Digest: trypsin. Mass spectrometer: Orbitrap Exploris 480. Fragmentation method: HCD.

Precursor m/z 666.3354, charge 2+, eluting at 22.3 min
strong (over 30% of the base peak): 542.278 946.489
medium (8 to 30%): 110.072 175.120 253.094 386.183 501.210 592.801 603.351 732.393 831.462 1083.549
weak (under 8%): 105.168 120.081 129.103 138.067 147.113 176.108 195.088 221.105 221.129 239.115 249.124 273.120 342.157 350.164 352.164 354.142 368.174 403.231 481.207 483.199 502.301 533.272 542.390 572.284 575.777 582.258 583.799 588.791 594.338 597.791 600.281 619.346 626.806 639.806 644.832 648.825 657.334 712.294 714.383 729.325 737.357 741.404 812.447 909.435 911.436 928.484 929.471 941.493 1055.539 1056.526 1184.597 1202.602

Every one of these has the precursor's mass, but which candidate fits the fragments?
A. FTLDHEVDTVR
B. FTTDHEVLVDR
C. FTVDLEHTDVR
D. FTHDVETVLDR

D, FTHDVETVLDR. Ion types: b and y; matched: 6 for A, 7 for B, 6 for C and 16 for D.

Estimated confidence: very high, 99%
Peak identities: y1 = 175.120, y3 = 403.231, y4 = 502.301, y5 = 603.351, y6 = 732.393, y7 = 831.462, y8 = 946.489, y9 = 1083.549, y9(2+) = 542.278, y10 = 1184.597, y10(2+) = 592.801, b2 = 249.124, b3 = 386.183, b4 = 501.210, b5 = 600.281, b6 = 729.325, y2-NH3 = 273.120, y6-H2O = 714.383, y8-H2O = 928.484, y8-NH3 = 929.471, y9-H2O(2+) = 533.272, y10-H2O(2+) = 583.799, b3-H2O = 368.174, b4-H2O = 483.199, b8-H2O = 911.436, a2 = 221.129, a5 = 572.284, prec-H2O(2+) = 657.334, internal TH-H2O = 221.105, internal TH = 239.115, internal HD = 253.094, internal HDV = 352.164, internal THD = 354.142, internal HDVE = 481.207, H immonium = 110.072, F immonium = 120.081
Further peaks fit a co-eluting peptide: KFNEAFPPGPAR (2+), giving y6 = 594.338, y7 = 741.404, y8 = 812.447, y9 = 941.493, y10 = 1055.539, y11 = 1202.602